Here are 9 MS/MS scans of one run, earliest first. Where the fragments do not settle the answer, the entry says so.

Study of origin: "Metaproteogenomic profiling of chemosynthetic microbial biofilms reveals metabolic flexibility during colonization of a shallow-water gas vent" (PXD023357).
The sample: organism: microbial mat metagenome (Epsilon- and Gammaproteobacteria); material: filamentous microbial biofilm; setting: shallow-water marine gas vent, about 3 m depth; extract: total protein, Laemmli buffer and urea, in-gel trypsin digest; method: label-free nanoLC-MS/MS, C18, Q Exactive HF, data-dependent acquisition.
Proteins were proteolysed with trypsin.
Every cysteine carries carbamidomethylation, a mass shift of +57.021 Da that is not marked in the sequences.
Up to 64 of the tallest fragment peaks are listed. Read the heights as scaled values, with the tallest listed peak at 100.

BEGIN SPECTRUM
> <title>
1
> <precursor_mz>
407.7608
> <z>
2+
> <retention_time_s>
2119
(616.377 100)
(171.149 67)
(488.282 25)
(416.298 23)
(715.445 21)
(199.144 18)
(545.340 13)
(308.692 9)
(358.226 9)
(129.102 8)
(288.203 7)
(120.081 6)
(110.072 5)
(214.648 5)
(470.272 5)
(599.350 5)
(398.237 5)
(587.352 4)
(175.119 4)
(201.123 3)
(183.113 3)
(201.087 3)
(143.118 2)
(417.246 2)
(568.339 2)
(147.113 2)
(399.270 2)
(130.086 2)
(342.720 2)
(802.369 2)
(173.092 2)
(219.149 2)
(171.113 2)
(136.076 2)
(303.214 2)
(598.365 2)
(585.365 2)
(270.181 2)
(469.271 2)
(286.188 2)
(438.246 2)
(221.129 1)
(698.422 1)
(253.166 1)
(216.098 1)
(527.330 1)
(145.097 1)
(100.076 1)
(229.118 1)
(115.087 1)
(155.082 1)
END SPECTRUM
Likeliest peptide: VVAEKIR
Posterior probability: 0.45
Runners-up: VVAEKLR, probability 0.45
Peaks accounted for for the first candidate:
143.12 → internal VA-CO
171.11 → internal VA
171.15 → a2
173.09 → internal AE-CO
175.12 → y1
199.14 → b2
201.09 → internal AE
270.18 → b3
288.20 → y2
308.69 → y5++
358.23 → y6++
399.27 → y3-NH3
416.30 → y3
527.33 → y4-H2O
545.34 → y4
598.37 → y5-H2O
599.35 → y5-NH3
616.38 → y5
698.42 → y6-NH3
715.45 → y6

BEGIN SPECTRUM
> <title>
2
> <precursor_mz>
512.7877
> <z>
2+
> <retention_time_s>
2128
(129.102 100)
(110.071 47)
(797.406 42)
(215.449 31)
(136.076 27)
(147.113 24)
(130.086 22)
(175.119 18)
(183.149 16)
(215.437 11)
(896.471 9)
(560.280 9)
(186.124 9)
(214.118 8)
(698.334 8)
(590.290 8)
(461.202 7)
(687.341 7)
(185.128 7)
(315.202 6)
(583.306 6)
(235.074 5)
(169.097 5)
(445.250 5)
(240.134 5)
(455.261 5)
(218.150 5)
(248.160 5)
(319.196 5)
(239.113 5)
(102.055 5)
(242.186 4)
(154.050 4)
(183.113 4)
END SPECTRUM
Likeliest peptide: KVVDYTTAK
Posterior probability: 0.99
Peaks accounted for:
129.10 → y1-H2O
130.09 → y1-NH3
136.08 → Y immonium
147.11 → y1
218.15 → y2
319.20 → y3
583.31 → y5
698.33 → y6
797.41 → y7
896.47 → y8

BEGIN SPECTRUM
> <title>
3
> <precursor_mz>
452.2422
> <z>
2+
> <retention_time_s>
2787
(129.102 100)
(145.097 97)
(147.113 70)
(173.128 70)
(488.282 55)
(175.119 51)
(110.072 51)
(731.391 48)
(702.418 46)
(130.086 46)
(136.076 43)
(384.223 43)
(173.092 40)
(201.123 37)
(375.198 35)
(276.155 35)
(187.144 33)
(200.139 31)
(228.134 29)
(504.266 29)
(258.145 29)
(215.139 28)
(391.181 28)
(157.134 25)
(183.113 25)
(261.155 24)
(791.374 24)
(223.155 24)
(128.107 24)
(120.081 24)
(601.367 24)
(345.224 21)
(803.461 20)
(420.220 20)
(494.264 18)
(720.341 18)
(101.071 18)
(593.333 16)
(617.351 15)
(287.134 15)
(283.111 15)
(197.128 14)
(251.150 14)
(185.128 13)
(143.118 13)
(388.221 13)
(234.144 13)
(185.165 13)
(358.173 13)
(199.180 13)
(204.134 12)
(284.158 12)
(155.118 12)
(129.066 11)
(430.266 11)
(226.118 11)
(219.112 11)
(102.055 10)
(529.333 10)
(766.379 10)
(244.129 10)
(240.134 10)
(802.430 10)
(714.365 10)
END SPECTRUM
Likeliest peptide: TANIIDEK
Posterior probability: 0.99
Peaks accounted for:
102.06 → E immonium
129.10 → y1-H2O
130.09 → y1-NH3
145.10 → a2
147.11 → y1
173.09 → b2
258.15 → y2-H2O
276.16 → y2
287.13 → b3
391.18 → y3
504.27 → y4
617.35 → y5
714.37 → y6-NH3
731.39 → y6
802.43 → y7

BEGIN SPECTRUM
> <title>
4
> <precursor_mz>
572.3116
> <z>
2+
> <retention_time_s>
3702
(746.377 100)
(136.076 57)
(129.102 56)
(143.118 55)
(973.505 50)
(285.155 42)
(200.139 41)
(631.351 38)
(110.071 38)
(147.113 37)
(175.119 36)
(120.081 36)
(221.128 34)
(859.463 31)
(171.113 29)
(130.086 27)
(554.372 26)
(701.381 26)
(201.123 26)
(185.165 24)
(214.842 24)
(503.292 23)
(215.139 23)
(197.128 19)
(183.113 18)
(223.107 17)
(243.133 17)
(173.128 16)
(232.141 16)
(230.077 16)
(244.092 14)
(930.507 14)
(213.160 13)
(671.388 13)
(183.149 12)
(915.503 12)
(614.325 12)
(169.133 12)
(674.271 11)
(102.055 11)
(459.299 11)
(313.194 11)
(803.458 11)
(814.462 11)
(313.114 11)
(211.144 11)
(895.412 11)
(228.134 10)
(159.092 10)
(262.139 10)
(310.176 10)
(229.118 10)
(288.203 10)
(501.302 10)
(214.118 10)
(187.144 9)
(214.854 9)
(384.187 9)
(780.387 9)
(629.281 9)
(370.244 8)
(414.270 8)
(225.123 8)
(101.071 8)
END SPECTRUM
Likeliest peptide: unidentified

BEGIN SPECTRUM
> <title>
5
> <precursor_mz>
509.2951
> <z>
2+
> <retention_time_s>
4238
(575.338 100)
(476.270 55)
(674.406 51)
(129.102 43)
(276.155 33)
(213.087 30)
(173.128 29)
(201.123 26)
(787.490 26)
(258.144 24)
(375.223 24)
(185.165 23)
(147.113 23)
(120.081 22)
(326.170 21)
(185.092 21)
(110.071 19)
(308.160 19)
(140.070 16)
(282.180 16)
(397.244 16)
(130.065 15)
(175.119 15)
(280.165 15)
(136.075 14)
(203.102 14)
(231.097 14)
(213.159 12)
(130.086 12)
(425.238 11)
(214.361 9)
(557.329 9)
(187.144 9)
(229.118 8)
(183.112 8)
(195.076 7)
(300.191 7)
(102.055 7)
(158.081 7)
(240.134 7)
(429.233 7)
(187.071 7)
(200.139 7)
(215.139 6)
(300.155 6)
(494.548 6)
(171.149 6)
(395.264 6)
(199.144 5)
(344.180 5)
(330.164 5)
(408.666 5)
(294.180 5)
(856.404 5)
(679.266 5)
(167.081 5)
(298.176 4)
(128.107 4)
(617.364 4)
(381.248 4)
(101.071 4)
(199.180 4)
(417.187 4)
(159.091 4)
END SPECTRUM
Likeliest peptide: ETLVVTVEK
Posterior probability: 0.99
Peaks accounted for:
102.06 → a1
129.10 → y1-H2O
130.09 → y1-NH3
147.11 → y1
171.15 → internal VV-CO
173.13 → internal VT-CO
183.11 → internal VT-H2O
185.17 → internal LV-CO
187.14 → internal TL-CO
199.14 → internal VV
201.12 → internal VT
203.10 → a2
213.09 → b2-H2O
213.16 → internal LV
215.14 → internal TL
229.12 → internal VE
231.10 → b2
258.14 → y2-H2O
276.16 → y2
282.18 → internal VVT-H2O
300.19 → internal VVT
326.17 → b3-H2O
330.16 → internal TVE
344.18 → b3
375.22 → y3
425.24 → b4-H2O
429.23 → internal VTVE
476.27 → y4
557.33 → y5-H2O
575.34 → y5
674.41 → y6
787.49 → y7

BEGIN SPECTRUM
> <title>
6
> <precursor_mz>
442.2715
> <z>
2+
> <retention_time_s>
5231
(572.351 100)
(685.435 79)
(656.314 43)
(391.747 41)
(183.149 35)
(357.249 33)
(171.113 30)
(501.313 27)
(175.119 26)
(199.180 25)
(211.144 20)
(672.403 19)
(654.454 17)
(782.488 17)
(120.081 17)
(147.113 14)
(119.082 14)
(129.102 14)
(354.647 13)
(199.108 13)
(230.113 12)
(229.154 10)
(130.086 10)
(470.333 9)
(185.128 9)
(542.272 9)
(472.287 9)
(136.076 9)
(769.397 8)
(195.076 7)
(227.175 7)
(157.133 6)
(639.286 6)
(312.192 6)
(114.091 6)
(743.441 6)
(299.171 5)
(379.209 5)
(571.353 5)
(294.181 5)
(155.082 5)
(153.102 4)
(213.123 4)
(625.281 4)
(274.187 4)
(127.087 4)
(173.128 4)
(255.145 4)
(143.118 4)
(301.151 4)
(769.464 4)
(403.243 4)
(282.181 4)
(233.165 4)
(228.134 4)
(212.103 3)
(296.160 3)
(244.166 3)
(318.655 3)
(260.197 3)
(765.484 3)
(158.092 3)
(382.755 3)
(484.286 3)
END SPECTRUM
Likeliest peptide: TPLANLVR
Posterior probability: 0.90
Peaks accounted for:
157.13 → internal LA-CO
158.09 → y1-NH3
171.11 → a2
175.12 → y1
183.15 → internal PL-CO
185.13 → internal LA
199.11 → b2
211.14 → internal PL
228.13 → internal NL
274.19 → y2
282.18 → internal PLA
294.18 → b3-H2O
299.17 → internal LAN
312.19 → b3
391.75 → y7++
484.29 → y4-NH3
501.31 → y4
572.35 → y5
685.44 → y6
782.49 → y7

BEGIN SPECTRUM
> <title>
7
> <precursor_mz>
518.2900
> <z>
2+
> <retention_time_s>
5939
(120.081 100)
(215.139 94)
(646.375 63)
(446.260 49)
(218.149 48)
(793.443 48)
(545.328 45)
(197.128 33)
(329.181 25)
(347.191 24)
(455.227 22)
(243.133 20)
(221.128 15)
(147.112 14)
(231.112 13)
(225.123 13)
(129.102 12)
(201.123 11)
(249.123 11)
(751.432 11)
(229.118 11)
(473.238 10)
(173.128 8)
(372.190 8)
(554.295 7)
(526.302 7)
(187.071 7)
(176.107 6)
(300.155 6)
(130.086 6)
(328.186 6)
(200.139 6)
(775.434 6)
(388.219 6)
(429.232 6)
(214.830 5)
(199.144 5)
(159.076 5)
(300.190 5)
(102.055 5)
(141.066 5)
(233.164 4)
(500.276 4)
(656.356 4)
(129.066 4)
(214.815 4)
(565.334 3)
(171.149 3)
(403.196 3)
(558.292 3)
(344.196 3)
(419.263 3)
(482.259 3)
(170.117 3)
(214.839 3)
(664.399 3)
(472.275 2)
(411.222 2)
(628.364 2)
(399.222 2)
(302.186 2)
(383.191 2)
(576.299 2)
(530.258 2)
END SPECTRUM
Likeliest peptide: ELFTVVEAK
Posterior probability: 0.99
Peaks accounted for:
102.06 → a1
120.08 → F immonium
129.10 → y1-H2O
130.09 → y1-NH3
147.11 → y1
171.15 → internal VV-CO
199.14 → internal VV
200.14 → y2-H2O
201.12 → y2-NH3
215.14 → a2
218.15 → y2
221.13 → internal FT-CO
225.12 → b2-H2O
229.12 → internal VE
231.11 → internal FT-H2O
243.13 → b2
249.12 → internal FT
300.16 → internal VEA
300.19 → internal TVV
328.19 → internal VVE
329.18 → y3-H2O
347.19 → y3
372.19 → b3-H2O
388.22 → y7-H2O++
399.22 → internal VVEA
429.23 → y4-NH3
446.26 → y4
473.24 → b4-H2O
545.33 → y5
628.36 → y6-H2O
646.38 → y6
775.43 → y7-H2O
793.44 → y7

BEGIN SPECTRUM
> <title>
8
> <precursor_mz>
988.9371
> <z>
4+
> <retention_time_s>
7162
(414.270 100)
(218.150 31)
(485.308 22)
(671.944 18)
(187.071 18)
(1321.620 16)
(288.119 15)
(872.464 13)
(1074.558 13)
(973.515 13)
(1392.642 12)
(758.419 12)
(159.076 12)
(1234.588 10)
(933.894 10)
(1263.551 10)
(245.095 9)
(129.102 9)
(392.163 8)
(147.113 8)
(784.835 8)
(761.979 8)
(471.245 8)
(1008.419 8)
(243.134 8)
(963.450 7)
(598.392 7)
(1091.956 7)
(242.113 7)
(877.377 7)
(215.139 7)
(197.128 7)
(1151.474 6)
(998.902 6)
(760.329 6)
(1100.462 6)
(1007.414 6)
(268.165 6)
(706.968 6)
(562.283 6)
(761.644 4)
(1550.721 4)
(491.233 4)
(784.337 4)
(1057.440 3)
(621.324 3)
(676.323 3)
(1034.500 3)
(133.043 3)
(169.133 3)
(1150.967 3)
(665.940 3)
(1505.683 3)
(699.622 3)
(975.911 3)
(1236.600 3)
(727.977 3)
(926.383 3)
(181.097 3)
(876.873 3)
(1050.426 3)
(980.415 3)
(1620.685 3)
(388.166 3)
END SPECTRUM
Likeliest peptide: no reliable match

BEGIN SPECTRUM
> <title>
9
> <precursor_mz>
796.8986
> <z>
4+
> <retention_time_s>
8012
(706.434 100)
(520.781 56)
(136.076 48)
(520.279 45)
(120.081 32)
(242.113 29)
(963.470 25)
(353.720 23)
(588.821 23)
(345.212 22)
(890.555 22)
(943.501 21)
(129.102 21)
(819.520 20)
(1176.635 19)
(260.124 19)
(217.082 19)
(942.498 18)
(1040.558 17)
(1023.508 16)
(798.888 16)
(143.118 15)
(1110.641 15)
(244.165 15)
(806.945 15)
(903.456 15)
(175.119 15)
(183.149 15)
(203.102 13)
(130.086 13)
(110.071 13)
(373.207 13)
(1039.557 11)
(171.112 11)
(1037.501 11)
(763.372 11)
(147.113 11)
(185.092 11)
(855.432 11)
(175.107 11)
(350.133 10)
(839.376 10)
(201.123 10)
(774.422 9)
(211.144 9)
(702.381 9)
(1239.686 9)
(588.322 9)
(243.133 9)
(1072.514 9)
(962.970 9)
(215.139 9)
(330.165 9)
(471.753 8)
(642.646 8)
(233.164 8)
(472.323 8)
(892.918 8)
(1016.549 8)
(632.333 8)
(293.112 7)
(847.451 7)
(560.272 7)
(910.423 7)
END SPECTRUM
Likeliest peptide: unidentified